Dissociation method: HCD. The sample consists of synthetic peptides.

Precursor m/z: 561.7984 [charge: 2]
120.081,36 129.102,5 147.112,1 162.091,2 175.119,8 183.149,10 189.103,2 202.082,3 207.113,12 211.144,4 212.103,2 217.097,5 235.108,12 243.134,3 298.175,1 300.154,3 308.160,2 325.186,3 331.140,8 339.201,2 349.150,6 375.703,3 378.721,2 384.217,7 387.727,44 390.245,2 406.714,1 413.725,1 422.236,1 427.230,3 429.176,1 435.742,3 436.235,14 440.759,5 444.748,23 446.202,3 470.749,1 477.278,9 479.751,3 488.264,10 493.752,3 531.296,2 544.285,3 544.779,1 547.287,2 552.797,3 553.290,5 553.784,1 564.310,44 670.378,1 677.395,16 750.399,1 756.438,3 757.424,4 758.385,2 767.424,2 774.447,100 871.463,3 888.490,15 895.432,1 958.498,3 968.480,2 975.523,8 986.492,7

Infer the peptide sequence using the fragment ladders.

The uncharged mass of the precursor at m/z 561.7984 (2+) is 1121.582 Da.

y series, C-terminal residue first, counted from water plus a proton (19.018):
y1 175.119: +156.101 = R
y3 390.245: +215.126 = possibly K + S
y4 477.278: +87.033 = S
y5 564.310: +87.032 = S
y6 677.395: +113.085 = L/I
y7 774.447: +97.052 = P
y8 888.490: +114.043 = N
y9 975.523: +87.033 = S
The last y ion falls 147.07 short of MH+, which corresponds to F

Starting from a proton (1.007), the b series reads from the N-terminus:
b2 235.108: +234.101 = possibly A + Y, or F + S, or H + P
b3 349.150: +114.042 = N
b4 446.202: +97.052 = P

That gives FSNPLSS<gap 215.126>R; these steps do not settle the rest. Mass does not tell L from I, so L stands for either.

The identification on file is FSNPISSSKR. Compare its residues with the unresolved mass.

- SK: calculated 215.127, observed 215.126
Calculated mass 1121.583 Da; observed 1121.582 Da.

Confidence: secure, 99%
Fragment annotation: 175.12 is y1, 390.25 is y3, 477.28 is y4, 564.31 is y5, 677.40 is y6, 339.20 is y6++, 774.45 is y7, 387.73 is y7++, 888.49 is y8, 444.75 is y8++, 975.52 is y9, 488.26 is y9++, 235.11 is b2, 349.15 is b3, 446.20 is b4, 547.29 is y5-NH3, 756.44 is y7-H2O, 757.42 is y7-NH3, 378.72 is y7-H2O++, 871.46 is y8-NH3, 435.74 is y8-H2O++, 436.24 is y8-NH3++, 958.50 is y9-NH3, 479.75 is y9-NH3++, 217.10 is b2-H2O, 331.14 is b3-H2O, 429.18 is b4-NH3, 207.11 is a2, 552.80 is precursor-H2O++, 553.29 is precursor-NH3++, 183.15 is internal-PI-CO, 202.08 is internal-SN, 211.14 is internal-PI, 212.10 is internal-NP, 298.18 is internal-PIS, 325.19 is internal-NPI, 120.08 is imm F